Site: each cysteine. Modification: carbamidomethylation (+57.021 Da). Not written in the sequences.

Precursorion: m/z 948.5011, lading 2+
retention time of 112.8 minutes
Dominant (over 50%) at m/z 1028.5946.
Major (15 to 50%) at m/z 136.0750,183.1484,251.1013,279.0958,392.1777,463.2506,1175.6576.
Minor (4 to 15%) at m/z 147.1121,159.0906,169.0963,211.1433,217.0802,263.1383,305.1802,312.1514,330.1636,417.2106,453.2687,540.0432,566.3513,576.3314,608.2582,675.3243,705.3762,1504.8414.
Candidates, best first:
1. DYLTDLFPIIELGTSAK (confidence 75%)
2. DYLTDLFPILELGTSAK (confidence 20%)
Measured neutral mass: 1894.988 Da
What each peak is (best match): 147.1121: y1, 305.1802: y3, 463.2506: y5, 576.3314: y6, 705.3762: y7, 1028.5946: y10, 1175.6576: y11, 1504.8414: y14, 279.0958: b2, 392.1777: b3, 608.2582: b5, 251.1013: a2, 183.1484: int PI-CO, 211.1433: int PI, 217.0802: int TD, 312.1514: int LTD-H2O, 330.1636: int LTD, 453.2687: int PIIE, 566.3513: int PIIEL, 136.0750: imm Y

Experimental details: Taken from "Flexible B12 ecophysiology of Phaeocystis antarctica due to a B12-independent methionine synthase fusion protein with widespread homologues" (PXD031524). The sample was prepared from Phaeocystis antarctica. Enzyme used for proteolysis: trypsin. Note that the instrument was Q Exactive.